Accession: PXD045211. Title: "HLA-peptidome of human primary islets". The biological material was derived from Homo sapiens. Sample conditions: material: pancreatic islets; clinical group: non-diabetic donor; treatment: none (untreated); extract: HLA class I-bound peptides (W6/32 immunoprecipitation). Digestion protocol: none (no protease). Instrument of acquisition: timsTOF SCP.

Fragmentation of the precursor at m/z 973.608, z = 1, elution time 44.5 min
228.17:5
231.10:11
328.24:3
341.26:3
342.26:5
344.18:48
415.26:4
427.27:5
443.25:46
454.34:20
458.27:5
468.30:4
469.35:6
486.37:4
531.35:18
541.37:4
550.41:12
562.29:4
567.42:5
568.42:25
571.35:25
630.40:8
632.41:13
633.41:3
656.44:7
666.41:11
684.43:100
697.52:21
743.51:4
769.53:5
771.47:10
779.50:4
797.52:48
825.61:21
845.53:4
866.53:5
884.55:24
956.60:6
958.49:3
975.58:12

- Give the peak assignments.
  y5	531.35
y7 +IV	743.51
b2 +TE	231.10
b3 +I	344.18
b4 +V	443.25
b5 +K	571.35
b6 +I	684.43
b7 +L	797.52
b8 +S	884.55
b7-H2O	779.50
b8-H2O	866.53
a4	415.26
a6	656.44
a7	769.53
internal VK	228.17
internal IVK	341.26
internal IVKI	454.34

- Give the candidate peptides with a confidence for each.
  TEIVKILSA [99%]

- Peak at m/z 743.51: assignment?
  The peak at m/z 743.51 is y7: the last 7 residues (IVKILSA), charge 1+.

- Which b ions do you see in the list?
  b2, b3, b4, b5, b6, b7 and b8.

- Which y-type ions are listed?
  y5 and y7.